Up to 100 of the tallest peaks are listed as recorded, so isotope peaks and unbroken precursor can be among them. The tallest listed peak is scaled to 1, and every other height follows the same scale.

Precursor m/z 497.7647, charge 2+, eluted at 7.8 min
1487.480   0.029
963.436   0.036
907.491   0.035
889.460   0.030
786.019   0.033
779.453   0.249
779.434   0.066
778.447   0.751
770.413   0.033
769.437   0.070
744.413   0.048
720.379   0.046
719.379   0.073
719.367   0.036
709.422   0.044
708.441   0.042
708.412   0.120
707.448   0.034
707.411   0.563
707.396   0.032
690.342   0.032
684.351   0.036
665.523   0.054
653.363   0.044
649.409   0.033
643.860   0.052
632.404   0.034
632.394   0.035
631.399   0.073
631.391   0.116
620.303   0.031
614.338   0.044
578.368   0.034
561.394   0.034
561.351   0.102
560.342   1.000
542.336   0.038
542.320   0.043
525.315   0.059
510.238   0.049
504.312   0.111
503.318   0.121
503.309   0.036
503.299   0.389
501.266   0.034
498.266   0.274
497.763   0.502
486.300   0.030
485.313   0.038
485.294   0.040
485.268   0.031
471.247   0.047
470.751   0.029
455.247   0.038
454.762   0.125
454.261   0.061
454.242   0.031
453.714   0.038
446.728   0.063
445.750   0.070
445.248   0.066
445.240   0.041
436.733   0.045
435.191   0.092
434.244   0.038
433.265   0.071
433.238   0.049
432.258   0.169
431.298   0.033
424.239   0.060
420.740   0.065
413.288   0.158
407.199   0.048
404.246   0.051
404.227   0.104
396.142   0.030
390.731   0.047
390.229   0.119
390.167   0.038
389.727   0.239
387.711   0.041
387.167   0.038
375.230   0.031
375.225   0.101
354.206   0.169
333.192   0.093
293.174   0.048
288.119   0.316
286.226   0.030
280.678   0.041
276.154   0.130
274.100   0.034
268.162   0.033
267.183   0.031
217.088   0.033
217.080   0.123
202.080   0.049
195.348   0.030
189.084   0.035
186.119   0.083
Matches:
1. SEAFGKVKE, 99%
PTMs: none
Molecular formula: C44H71N11O15
Monoisotopic mass: 993.5131 Da
Precursor error: +1.7 ppm
Bond coverage: 8 of 8
Source protein: Apolipoprotein C-I (Apoc1, P34928)
Residues: 73-81
Observed mass: 993.515 Da
Residues whose order the peaks leave open: none
Explained peaks:
mz,ion
189.08,a_2
217.08,b_2
276.15,y_2
280.68,y_5²⁺
288.12,b_3
333.19,int(FGK)
354.21,y_6²⁺
375.23,y_3
389.73,y_7²⁺
390.23,y_7²⁺ isotope
390.73,y_7²⁺ 2nd isotope
404.23,int(AFGK)
413.29,int(GKVK)
424.24,b_8²⁺
432.26,int(FGKV)
433.27,int(FGKV) isotope
435.19,b_4
445.24,y_8-H2O²⁺
454.24,y_8²⁺
485.31,y_4-H2O
497.76,parent²⁺
498.27,parent²⁺ isotope
503.32,y_4
542.34,y_5-H2O
560.34,y_5
620.30,b_6
707.41,y_6
708.41,y_6 isotope
709.42,y_6 2nd isotope
719.37,b_7
778.45,y_7
779.45,y_7 isotope
907.49,y_8

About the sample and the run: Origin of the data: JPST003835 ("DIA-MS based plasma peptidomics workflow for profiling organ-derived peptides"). Organism of origin: Mus musculus. Endogenous peptide extraction from mouse plasma (6 µL equivalent) and organs (400 µg equivalent); timsTOF HT LC-MS with DDA and DIA acquisition; some liver DDA runs compare precursor charge ranges 1-5 and 2-5. The sample: material: plasma; extract: endogenous peptide extract. The peptides under study were measured in the absence of a protease digestion step. The peptides were measured on timsTOF HT.